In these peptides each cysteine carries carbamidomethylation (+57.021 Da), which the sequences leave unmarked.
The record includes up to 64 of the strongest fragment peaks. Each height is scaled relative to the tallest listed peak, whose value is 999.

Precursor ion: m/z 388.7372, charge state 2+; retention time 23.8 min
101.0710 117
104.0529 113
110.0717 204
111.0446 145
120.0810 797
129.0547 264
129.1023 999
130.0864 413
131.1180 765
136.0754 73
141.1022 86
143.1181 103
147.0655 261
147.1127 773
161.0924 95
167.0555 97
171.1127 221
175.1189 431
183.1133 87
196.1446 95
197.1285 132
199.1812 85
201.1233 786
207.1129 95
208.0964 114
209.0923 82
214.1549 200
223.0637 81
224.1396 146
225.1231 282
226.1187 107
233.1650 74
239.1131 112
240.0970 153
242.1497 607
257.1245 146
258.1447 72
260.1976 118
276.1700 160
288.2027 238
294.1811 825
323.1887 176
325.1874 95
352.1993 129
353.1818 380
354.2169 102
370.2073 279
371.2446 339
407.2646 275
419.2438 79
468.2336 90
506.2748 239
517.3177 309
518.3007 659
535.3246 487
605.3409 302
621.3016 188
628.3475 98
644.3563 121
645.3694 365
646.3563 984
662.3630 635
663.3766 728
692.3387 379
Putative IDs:
1) LGAQFLK - 99%
Modified residues: none
Formula: C37H61N9O9
Matched intensity: 47%
Backbone bonds with an ion: 6 of 6
Protein match: MANSC domain-containing protein 4 (MANSC4, A6NHS7)
Protein's organism: Homo sapiens
Observed mass: 775.460 Da
Fragment matches: 147.1127 (y1); 260.1976 (y2); 407.2646 (y3); 535.3246 (y4); 663.3766 (y6); 171.1127 (b2); 242.1497 (b3); 370.2073 (b4); 129.1023 (y1-H2O); 130.0864 (y1-NH3); 518.3007 (y4-NH3); 646.3563 (y6-NH3); 224.1396 (b3-H2O); 352.1993 (b4-H2O); 353.1818 (b4-NH3); 143.1181 (a2); 214.1549 (a3); 257.1245 (GAQ internal); 101.0710 (immonium Q); 120.0810 (immonium F)
Probable second peptide in the scan: DLDKADSMIR/3 at m/z 388.53, with 175.1189 (y1); 288.2027 (y2); 419.2438 (y3); 506.2748 (y4); 621.3016 (y5); 692.3387 (y6)

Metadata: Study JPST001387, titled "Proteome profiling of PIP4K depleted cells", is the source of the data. Organism(s): Homo sapiens. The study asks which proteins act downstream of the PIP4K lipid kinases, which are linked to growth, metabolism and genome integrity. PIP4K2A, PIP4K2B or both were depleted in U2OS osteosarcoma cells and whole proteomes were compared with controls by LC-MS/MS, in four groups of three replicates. Sample details: strain: U2OS; material: cells. Protein digestion was performed with trypsin. Instrument | Q Exactive.